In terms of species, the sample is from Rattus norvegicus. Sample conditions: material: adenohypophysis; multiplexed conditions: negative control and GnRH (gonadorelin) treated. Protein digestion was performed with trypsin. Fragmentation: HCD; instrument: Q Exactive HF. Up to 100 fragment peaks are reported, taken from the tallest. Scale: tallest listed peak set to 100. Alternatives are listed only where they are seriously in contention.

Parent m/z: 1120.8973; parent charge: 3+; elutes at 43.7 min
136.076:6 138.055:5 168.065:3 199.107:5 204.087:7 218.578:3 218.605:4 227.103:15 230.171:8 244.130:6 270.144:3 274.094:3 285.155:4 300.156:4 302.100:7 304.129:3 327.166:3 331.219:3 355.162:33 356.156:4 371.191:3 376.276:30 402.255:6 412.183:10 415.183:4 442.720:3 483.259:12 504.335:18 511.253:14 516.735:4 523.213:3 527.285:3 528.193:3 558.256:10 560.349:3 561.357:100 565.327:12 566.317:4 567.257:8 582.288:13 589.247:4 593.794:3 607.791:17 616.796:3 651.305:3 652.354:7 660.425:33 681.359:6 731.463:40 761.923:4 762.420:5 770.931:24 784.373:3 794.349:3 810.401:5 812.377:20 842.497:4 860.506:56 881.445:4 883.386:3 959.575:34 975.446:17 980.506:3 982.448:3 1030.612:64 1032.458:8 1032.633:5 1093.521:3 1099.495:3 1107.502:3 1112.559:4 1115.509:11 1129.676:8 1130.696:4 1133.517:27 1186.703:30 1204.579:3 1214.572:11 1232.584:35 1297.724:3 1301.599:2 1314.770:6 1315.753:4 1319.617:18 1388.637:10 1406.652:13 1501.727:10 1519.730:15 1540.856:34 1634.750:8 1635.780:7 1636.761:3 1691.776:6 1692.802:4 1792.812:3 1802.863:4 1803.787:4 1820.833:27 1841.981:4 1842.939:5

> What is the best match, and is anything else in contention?
[+229.1629]-TAYSC[+57.0215]YGTVSSLN[+0.9840]GEPEQGVAVEAVGQK[+229.1629] 98%

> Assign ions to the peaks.
  376.276 y1
  504.335 y2
  561.357 y3
  660.425 y4
  731.463 y5
  860.506 y6
  959.575 y7
  1030.612 y8
  1129.676 y9
  1186.703 y10
  1314.770 y11
  1540.856 y13
  770.931 y13++
  331.219 b1
  402.255 b2
  652.354 b4
  812.377 b5
  975.446 b6
  1133.517 b8
  1232.584 b9
  1319.617 b10
  1406.652 b11
  1519.730 b12
  1634.750 b13
  1691.776 b14
  1820.833 b15
  842.497 y6-H2O
  1297.724 y11-NH3
  761.923 y13-H2O++
  762.420 y13-NH3++
  1115.509 b8-H2O
  1214.572 b9-H2O
  1301.599 b10-H2O
  1388.637 b11-H2O
  1501.727 b12-H2O
  1803.787 b15-NH3
  199.107 internal-EP-CO
  227.103 internal-EP
  285.155 internal-QGV
  300.156 internal-AVE
  302.100 internal-N[+0.9840]GE
  355.162 internal-PEQ
  371.191 internal-AVEA
  412.183 internal-PEQG
  415.183 internal-LN[+0.9840]GE
  511.253 internal-PEQGV
  582.288 internal-PEQGVA
  136.076 immonium Y
  230.171 tag ion

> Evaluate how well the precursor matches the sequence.
Against the calculated m/z of 1120.8938, the error is +3.1 ppm.